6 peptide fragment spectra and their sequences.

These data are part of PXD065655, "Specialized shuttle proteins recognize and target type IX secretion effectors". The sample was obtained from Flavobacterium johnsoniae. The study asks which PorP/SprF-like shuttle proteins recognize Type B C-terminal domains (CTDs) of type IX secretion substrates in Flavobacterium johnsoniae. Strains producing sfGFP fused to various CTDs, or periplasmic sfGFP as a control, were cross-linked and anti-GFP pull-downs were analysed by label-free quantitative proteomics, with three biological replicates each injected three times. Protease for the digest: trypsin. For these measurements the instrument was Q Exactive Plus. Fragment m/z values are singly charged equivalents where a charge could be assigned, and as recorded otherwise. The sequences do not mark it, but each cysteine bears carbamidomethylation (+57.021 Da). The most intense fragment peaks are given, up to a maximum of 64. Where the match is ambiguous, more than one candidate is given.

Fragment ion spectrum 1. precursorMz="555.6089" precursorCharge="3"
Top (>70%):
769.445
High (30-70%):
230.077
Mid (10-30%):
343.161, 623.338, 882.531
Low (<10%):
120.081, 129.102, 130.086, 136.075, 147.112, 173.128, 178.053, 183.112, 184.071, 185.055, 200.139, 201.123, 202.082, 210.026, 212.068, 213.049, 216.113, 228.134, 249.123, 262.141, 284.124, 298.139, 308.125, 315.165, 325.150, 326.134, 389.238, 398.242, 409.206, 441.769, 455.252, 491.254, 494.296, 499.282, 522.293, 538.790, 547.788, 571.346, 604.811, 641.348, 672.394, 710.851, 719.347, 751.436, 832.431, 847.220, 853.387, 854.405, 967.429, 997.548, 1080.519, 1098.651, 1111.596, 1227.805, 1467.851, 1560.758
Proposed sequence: NLNDKLNSDELFDK [fairly confident]
Modifications: none
Chemical formula: C71H113N19O27
Calculated mass: 1663.8053 Da
Error: -0.3 ppm
Bonds covered: 9 of 13
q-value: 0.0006
Assigned peaks: 129.102 = y1-H2O | 120.081 = immonium F | 200.139 = a2 | 147.112 = y1 | 967.429 = y8 | 719.347 = y12++ | 325.150 = b3-NH3 | 522.293 = y4 | 130.086 = y1-NH3 | 262.141 = y2 | 604.811 = y10++ | 228.134 = b2 | 1080.519 = y9 | 853.387 = y7 | 409.206 = y3

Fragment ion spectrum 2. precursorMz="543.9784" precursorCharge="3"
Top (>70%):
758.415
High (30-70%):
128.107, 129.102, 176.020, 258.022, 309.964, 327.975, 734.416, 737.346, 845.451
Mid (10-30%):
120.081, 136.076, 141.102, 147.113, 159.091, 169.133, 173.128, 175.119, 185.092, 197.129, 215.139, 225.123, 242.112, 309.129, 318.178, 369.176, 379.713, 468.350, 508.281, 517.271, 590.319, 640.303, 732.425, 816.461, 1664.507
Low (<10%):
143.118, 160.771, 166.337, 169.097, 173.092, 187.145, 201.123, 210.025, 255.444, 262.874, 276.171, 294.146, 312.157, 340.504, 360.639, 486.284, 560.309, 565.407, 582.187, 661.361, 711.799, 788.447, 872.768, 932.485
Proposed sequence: KIILPVGATPTDYNK [fairly confident]
Modifications: none
Chemical formula: C75H124N18O22
Calculated mass: 1628.9138 Da
Error: -0.2 ppm
Bonds covered: 4 of 14
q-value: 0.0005
Assigned peaks: 737.346 = y6 | 129.102 = y1-H2O | 147.113 = y1 | 136.076 = immonium Y | 169.133 = b3-H2O++ | 468.350 = b4 | 369.176 = y6++ | 565.407 = b5

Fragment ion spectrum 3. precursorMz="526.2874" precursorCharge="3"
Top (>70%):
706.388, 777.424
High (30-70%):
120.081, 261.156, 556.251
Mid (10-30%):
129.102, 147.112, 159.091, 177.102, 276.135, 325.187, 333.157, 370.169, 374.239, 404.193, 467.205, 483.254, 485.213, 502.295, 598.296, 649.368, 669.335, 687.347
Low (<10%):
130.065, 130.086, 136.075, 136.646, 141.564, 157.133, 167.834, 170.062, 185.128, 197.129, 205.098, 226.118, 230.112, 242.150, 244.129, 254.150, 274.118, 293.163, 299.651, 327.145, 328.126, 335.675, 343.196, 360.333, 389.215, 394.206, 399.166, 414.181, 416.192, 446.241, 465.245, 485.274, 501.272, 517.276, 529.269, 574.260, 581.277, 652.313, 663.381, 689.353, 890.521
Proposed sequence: WSAALSALAGFQINK [confident]
Modifications: none
Chemical formula: C73H113N19O20
Calculated mass: 1575.8409 Da
Error: -0.4 ppm
Bonds covered: 10 of 14
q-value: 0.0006
Assigned peaks: 706.388 = y6 | 777.424 = y7 | 120.081 = immonium F | 261.156 = y2 | 669.335 = b7-H2O | 333.157 = int GFQ | 374.239 = y3 | 159.091 = immonium W | 687.347 = b7 | 129.102 = y1-H2O | 502.295 = y4 | 276.135 = int FQ | 649.368 = y5 | 598.296 = b6-H2O | 147.112 = y1 | 404.193 = int AGFQ | 177.102 = int GF-CO | 325.187 = y5++ | 485.274 = y4-NH3 | 205.098 = int GF | 343.196 = int SAAL | 446.241 = int GFQI | 157.133 = int AL-CO | 244.129 = y2-NH3 | 130.086 = y1-NH3 | 242.150 = int QI | 689.353 = y6-NH3 | 327.145 = b3-H2O | 185.128 = int AL | 416.192 = b4 | 230.112 = int SAA | 274.118 = b2 | 389.215 = y7++

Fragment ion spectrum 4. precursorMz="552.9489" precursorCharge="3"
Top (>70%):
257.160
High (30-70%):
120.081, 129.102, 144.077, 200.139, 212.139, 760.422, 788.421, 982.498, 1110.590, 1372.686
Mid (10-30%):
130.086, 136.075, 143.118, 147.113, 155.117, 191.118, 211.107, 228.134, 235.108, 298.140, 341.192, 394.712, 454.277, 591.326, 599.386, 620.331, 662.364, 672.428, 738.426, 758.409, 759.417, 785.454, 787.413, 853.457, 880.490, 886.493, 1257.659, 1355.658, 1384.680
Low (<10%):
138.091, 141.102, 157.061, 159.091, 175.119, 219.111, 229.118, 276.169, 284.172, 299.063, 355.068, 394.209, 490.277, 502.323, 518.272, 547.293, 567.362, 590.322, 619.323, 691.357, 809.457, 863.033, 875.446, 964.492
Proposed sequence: VETLSYESKTVGSTR [fairly confident]
Modifications: none
Chemical formula: C70H117N19O27
Calculated mass: 1655.8366 Da
Error: -7.1 ppm
Bonds covered: 6 of 14
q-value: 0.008
Assigned peaks: 211.107 = b2-H2O | 620.331 = y6 | 136.075 = immonium Y | 276.169 = y2 | 175.119 = y1 | 691.357 = b13++ | 964.492 = y9 | 619.323 = b11++ | 229.118 = b2

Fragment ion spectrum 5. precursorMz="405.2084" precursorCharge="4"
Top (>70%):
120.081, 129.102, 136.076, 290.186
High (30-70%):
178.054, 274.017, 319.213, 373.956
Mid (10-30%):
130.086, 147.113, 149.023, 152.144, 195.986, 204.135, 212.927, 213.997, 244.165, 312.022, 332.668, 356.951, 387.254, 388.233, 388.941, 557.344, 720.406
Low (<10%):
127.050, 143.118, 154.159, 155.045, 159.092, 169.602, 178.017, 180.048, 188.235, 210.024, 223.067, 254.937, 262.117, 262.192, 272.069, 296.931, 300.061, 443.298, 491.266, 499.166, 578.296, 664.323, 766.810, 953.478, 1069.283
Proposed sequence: GNNHLTFNYNAKPK [fairly confident]
Modifications: none
Chemical formula: C72H108N22O21
Calculated mass: 1616.8059 Da
Error: -0.9 ppm
Bonds covered: 6 of 13
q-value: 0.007
Assigned peaks: 120.081 = immonium F | 129.102 = y1-H2O | 136.076 = immonium Y | 244.165 = y2 | 147.113 = y1 | 130.086 = y1-NH3 | 720.406 = y6 | 557.344 = y5 | 443.298 = y4 | 491.266 = y8++ | 155.045 = b2-NH3

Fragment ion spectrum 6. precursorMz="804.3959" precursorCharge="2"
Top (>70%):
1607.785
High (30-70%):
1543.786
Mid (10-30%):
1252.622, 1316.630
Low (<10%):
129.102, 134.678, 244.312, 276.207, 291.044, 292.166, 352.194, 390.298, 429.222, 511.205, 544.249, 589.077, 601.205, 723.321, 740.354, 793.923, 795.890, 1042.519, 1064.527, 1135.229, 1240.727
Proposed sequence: KYHDQKELSGM(ox)QK [fairly confident]
Modifications: oxidation on M11
Chemical formula: C68H110N20O23S
Calculated mass: 1606.7773 Da
Error: -0.1 ppm
Bonds covered: 5 of 12
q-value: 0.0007
Assigned peaks: 1607.785 = parent | 1316.630 = y11 | 1252.622 = y11-CH4SO | 129.102 = y1-H2O | 544.249 = b4 | 1064.527 = y9 | 292.166 = b2 | 795.890 = parent-NH3++ | 429.222 = b3 | 1042.519 = b8 | 740.354 = y12++